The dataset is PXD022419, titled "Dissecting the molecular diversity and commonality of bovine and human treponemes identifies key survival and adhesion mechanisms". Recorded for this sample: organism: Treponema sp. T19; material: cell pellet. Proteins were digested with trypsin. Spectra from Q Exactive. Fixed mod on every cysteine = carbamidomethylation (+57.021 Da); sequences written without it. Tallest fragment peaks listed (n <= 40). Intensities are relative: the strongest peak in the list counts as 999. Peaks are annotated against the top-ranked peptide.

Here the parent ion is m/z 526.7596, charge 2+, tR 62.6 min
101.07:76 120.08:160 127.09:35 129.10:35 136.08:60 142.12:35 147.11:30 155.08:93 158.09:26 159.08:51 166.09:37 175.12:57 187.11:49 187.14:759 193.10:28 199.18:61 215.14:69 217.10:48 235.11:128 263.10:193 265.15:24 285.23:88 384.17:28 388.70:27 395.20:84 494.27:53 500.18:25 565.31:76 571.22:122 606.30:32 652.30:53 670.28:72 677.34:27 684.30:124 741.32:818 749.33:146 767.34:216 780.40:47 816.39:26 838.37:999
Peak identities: 500.18 = y4; 571.22 = y5 +A; 684.30 = y6 +I; 741.32 = y7 +G; 838.37 = y8 +P; 215.14 = b2 +TL; 187.14 = a2; 127.09 = internal PG-CO; 155.08 = internal PG
Top candidate: TLPGIACLDA and a sodium ion in place of a proton (+21.982 Da), position not fixed by the fragments
Confidence: probable
Protein: Phosphoglycerate kinase (pgk, A0AA87NM70)